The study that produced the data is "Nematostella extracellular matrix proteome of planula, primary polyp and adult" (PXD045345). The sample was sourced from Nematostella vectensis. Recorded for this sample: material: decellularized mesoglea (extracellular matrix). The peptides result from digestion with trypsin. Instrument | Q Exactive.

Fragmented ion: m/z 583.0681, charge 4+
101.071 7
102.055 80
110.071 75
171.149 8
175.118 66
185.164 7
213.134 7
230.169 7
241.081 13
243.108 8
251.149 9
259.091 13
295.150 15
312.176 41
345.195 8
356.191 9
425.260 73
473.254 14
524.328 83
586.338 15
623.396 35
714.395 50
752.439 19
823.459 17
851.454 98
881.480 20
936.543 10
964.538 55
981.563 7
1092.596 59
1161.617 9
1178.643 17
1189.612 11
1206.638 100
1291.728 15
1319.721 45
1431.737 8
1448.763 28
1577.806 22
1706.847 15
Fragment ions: 175.118 = y(1) +R, 312.176 = y(2) +H, 425.260 = y(3) +I, 213.134 = y(3)^2+, 524.328 = y(4) +V, 623.396 = y(5) +V, 752.439 = y(6) +E, 881.480 = y(7) +E, 345.195 = b(1) +(+229.16)-D, 473.254 = b(2) +Q, 586.338 = b(3) +L, 714.395 = b(4) +Q, 851.454 = b(5) +H, 964.538 = b(6) +I, 1092.596 = b(7) +Q, 1206.638 = b(8) +N, 1319.721 = b(9) +L, 1448.763 = b(10) +E, 1577.806 = b(11) +E, 1706.847 = b(12) +E, 295.150 = y(2)-NH3, 1189.612 = b(8)-NH3, 1431.737 = b(10)-NH3, 823.459 = a(5), 936.543 = a(6), 1178.643 = a(8), 1291.728 = a(9), 241.081 = int EE-H2O, 243.108 = int QN, 251.149 = int HI, 259.091 = int EE, 356.191 = int IQN, 101.071 = imm Q, 102.055 = imm E, 110.071 = imm H, 230.169 = cleaved tag
Ranking:
1) (+229.16)-DQLQHIQNLEEEVVIHR (confident)
Mods: a TMT 6/10/11-plex tag on the N-terminus | Theoretical neutral mass: 2328.2389 Da | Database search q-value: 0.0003 | From protein: Uncharacterized protein (NEMVEDRAFT_v1g221287, A7T2A4) | Precursor neutral mass: 2328.243 Da